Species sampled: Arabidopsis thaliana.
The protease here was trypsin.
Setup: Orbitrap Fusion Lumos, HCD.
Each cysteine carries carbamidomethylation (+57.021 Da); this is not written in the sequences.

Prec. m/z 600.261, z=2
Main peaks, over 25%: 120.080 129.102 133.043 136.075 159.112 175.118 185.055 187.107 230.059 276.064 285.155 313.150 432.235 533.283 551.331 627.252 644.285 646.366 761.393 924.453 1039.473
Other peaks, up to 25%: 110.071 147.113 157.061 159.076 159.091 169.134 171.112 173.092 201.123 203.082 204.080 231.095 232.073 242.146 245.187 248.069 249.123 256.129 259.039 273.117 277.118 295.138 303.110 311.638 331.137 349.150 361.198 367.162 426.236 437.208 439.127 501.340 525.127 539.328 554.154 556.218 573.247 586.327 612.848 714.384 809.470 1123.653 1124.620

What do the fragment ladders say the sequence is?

The neutral mass of the precursor (m/z 600.261, 2+) is 1198.507 Da.

Stepping through the y ions from the C-terminus, beginning from water plus a proton (19.018):
y1 175.118: +156.100 = R
y2 361.198: +186.080 = W
y3 432.235: +71.037 = A
y4 533.283: +101.048 = T
y5 646.366: +113.083 = L/I
y6 761.393: +115.027 = D
y7 924.453: +163.060 = Y
y8 1039.473: +115.020 = D
From the last y ion to the intact peptide (MH+): 160.04 = C(+57.02)

b fragments, read from the N-terminus, starting with one proton (1.007):
b2 276.064: +275.057 = perhaps C(+57.02) + D (order unknown)
b3 439.127: +163.063 = Y
b4 554.154: +115.027 = D

The peptide that matches is CDYDLTAWR, with a calculated mass of 1198.508 Da. The masses do not tell L from I, so that choice is not read from the ladders.

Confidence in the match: 0.99
Interpreted peaks: b2+ at 276.064, y6+ at 761.393, y7+ at 924.453, y5+ at 646.366, y4+ at 533.283, imm(Y) at 136.075, y1+ at 175.118, a1+ at 133.043, y3+ at 432.235, y8+ at 1039.473, b3+ at 439.127, imm(W) at 159.091, a2+ at 248.069, b4+ at 554.154, y2+ at 361.198